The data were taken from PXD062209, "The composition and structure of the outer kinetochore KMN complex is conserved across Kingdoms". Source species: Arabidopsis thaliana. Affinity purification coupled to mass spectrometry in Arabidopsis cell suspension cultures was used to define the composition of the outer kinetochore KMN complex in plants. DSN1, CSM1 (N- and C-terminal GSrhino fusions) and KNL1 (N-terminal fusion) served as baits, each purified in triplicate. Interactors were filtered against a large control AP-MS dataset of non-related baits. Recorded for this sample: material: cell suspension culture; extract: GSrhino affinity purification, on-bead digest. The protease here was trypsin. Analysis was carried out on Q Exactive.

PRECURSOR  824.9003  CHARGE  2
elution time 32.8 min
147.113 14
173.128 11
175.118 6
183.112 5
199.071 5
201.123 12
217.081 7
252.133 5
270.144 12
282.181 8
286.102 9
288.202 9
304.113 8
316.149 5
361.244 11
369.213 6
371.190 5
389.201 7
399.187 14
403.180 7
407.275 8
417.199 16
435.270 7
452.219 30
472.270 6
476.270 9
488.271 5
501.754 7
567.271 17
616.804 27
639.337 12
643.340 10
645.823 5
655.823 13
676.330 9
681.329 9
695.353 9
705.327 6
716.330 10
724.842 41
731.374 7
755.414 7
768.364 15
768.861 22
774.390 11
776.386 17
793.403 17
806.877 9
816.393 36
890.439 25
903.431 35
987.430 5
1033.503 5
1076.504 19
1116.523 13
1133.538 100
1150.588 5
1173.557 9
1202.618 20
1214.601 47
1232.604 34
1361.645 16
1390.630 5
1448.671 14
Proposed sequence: LSSEVGWNHYDTIK [secure, 99%]
Theoretical neutral mass: 1647.7893 Da
Explained intensity: 68%
Bonds covered: 12 of 13
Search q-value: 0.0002
Observed mass: 1647.786 Da
Residues whose order the peaks leave open: T12-I13
Assignments: 147.113 is y1; 361.244 is y3; 476.270 is y4; 639.337 is y5; 776.386 is y6; 890.439 is y7; 1076.504 is y8; 1133.538 is y9; 567.271 is y9++; 1232.604 is y10; 616.804 is y10++; 1361.645 is y11; 681.329 is y11++; 1448.671 is y12; 724.842 is y12++; 768.364 is y13++; 201.123 is b2; 417.199 is b4; 1116.523 is y9-NH3; 1214.601 is y10-H2O; 716.330 is y12-NH3++; 183.112 is b2-H2O; 270.144 is b3-H2O; 399.187 is b4-H2O; 173.128 is a2; 389.201 is a4; 816.393 is precursor-NH3++; 199.071 is int. SE-H2O; 217.081 is int. SE; 286.102 is int. SSE-H2O; 304.113 is int. SSE; 316.149 is int. SEV; 403.180 is int. SSEV; 768.861 is y13++ isotope